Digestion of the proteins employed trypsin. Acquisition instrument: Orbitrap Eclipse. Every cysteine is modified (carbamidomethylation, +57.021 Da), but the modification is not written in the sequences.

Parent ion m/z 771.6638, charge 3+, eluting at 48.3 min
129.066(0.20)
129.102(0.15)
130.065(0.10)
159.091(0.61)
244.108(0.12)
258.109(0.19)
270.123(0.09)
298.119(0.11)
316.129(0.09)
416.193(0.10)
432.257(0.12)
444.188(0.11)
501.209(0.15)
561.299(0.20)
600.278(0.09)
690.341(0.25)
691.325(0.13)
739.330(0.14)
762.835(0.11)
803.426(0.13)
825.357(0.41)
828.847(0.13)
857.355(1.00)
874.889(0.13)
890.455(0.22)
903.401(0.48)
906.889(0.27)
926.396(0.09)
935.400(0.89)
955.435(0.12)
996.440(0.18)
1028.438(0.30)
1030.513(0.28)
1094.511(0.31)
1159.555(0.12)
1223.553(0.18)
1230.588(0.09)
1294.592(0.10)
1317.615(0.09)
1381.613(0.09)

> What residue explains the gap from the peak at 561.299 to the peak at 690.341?
The observed gap, 129.042, agrees with the residue mass of glutamate (E), 129.043.

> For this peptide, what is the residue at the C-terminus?
K (lysine).

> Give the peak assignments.
y3 at 432.257 | y4 at 561.299 | y5 at 690.341 | y6 at 803.426 | y7 at 890.455 | y9 at 1094.511 | y10 at 1223.553 | y11 at 1294.592 | y12 at 1381.613 | y14^2+ at 828.847 | y15^2+ at 857.355 | y16^2+ at 906.889 | y17^2+ at 935.400 | y18^2+ at 1028.438 | b2 at 129.066 | b3 at 258.109 | b4 at 444.188 | b5 at 501.209 | b6 at 600.278 | y1-H2O at 129.102 | y9-CH4SO at 1030.513 | y10-CH4SO at 1159.555 | y11-CH4SO at 1230.588 | y15-CH4SO^2+ at 825.357 | y16-CH4SO^2+ at 874.889 | y17-CH4SO^2+ at 903.401 | y17-H2O^2+ at 926.396 | y18-CH4SO^2+ at 996.440 | a4 at 416.193 | int(WG) at 244.108 | int(EW-H2O) at 298.119 | int(EW) at 316.129 | immonium W at 159.091

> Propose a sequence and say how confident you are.
GAEWGVGDCSAEGM[Oxidation]SIEEREK, confident

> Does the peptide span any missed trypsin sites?
1, on the C-terminal side of R19.

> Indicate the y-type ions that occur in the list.
y3, y4, y5, y6, y7, y9, y10, y11, y12, y14, y15, y16, y17 and y18.

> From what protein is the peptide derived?
Uncharacterized protein (KIW84_023750, A0A9D5B6W1, Pisum sativum), residues 144 to 164.

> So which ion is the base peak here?
For m/z 857.355, the assignment is y15^2+: the last 15 residues (GDCSAEGMSIEEREK), charge 2+.